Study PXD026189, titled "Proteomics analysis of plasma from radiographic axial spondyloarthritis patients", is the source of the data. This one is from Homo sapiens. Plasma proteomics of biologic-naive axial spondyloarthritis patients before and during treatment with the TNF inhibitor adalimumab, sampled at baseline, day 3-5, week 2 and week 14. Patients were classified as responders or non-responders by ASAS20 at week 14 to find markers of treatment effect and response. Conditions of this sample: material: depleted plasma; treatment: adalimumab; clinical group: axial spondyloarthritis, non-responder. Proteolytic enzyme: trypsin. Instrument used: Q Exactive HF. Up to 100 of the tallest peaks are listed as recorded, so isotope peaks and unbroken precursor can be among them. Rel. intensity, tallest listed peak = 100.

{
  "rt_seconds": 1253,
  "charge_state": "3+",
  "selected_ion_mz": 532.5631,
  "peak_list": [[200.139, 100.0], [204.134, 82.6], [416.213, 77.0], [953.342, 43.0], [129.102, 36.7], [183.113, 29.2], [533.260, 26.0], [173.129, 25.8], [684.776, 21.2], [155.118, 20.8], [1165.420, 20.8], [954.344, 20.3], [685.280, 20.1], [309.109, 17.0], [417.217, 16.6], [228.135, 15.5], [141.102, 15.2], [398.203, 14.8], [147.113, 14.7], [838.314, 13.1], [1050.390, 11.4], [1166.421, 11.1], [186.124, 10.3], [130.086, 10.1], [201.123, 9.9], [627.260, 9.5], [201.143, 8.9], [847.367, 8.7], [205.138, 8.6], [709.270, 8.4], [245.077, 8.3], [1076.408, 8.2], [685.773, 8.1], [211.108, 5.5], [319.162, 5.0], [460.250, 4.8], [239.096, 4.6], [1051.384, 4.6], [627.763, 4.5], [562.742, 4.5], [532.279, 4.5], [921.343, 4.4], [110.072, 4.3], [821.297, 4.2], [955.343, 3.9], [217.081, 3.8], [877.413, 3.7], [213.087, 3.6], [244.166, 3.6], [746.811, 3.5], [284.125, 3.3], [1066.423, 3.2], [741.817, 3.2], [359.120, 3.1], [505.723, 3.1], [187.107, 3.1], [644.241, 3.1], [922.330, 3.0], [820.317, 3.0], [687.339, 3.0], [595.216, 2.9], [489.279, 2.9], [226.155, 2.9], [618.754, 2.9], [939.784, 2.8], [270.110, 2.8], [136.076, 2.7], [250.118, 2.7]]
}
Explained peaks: y_1 +K (147.113) | y_2 +G (204.134) | y_3 +D (319.162) | y_4 +P (416.213) | y_6 +RN[Deamidated] (687.339) | y_7 +C[Carbamidomethyl] (847.367) | y_8++ +Y (505.723) | y_9++ +N (562.742) | y_10++ +E (627.260) | y_11++ +D (684.776) | b_2 +NL (228.135) | y_1-H2O (129.102) | y_1-NH3 (130.086) | y_2-H2O (186.124) | y_2-NH3 (187.107) | y_4-H2O (398.203) | y_10-NH3++ (618.754) | b_2-NH3 (211.108) | a_2 (200.139) | N[Deamidated]P internal (213.087) | DE-CO internal (217.081) | DE internal (245.077) | PDG internal (270.110) | DEN internal (359.120) | immonium Y (136.076) | a_2 M+1 (201.143) | y_2 M+1 (205.138) | y_4 M+1 (417.217) | y_10++ M+1 (627.763) | y_11++ M+1 (685.280)
Peptide call: NLDENYC[Carbamidomethyl]RN[Deamidated]PDGK
Certainty: 90%
Not ruled out: none found
PTMs: carbamidomethylation on C7 and deamidation on N9
Formula: C64H98N20O26S
Calculated monoisotopic mass: 1594.6682 Da
Precursor error: -0.4 ppm
Share of listed intensity explained: 58%
From protein: Plasminogen (PLG, P00747)
Position in protein: 318-330
Organism: Homo sapiens